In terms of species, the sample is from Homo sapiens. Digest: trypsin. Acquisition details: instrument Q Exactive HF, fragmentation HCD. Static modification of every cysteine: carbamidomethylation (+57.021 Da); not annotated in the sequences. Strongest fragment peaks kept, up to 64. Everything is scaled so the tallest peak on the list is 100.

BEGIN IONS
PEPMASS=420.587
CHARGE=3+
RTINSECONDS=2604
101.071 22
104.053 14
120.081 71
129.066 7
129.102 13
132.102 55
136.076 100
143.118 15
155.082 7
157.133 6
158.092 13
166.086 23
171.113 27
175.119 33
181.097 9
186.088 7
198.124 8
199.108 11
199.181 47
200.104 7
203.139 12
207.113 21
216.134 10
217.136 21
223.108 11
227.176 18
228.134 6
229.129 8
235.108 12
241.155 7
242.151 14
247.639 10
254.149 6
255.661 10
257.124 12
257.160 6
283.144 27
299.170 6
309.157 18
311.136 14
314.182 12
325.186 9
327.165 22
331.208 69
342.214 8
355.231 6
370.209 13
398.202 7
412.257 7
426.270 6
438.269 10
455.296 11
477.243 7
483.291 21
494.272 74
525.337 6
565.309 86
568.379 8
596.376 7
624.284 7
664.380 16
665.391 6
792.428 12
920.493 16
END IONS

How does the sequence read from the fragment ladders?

Precursor m/z 420.587, charge 3+, neutral mass 1258.739 Da.

From a start of water plus a proton (19.018), the y ions read from the C-terminal end:
y1 175.119: +156.101 = R
y? 331.208: +156.089 = a gap consistent with R, or G + V
y? 494.272: +163.064 = Y
y? 565.309: +71.037 = A
y? 664.380: +99.071 = V
y? 792.428: +128.048 = a gap consistent with Q, or A + G
y? 920.493: +128.065 = a gap consistent with Q, or A + G
Gap from the last y ion to MH+: 339.25 = an unread stretch

b-ion ladder, read starting at the N-terminus, from a single proton (1.007):
b2 227.176: +226.169 = tentatively L/I + L/I
b? 525.337: +298.161 = an unread stretch
b? 596.376: +71.039 = A

Between the cleavages of b 227.176 and y 920.493, by the precursor mass: 113.08 = L/I
Between the cleavages of b 525.337 and y 792.428, by the precursor mass: 57.01 = G

These steps get as far as [gap 226.169]L[gap 128.065]GAVAY[gap 156.089]R, leaving the gaps open. Mass does not tell L from I, so L stands for either.

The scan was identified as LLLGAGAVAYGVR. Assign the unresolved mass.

- LL: calculated 226.168, observed 226.169
- GA: calculated 128.059, observed 128.065
- GV: calculated 156.090, observed 156.089
The peptide's calculated mass is 1258.740 Da.

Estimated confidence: 0.99
Fragment assignments:
m/z 175.119: y1
m/z 331.208: y3
m/z 494.272: y4
m/z 247.639: y4^2
m/z 565.309: y5
m/z 664.380: y6
m/z 792.428: y8
m/z 920.493: y10
m/z 227.176: b2
m/z 525.337: b6
m/z 596.376: b7
m/z 158.092: y1-NH3
m/z 257.160: y2-NH3
m/z 314.182: y3-NH3
m/z 477.243: y4-NH3
m/z 199.181: a2
m/z 568.379: a7
m/z 101.071: int. GA-CO
m/z 129.066: int. GA
m/z 143.118: int. LG-CO
m/z 171.113: int. LG
m/z 186.088: int. GAG
m/z 200.104: int. AGA
m/z 207.113: int. AY-CO
m/z 228.134: int. GAV
m/z 235.108: int. AY
m/z 242.151: int. LGA
m/z 257.124: int. GAGA
m/z 299.170: int. LGAG
m/z 355.231: int. LLGA
m/z 136.076: immonium Y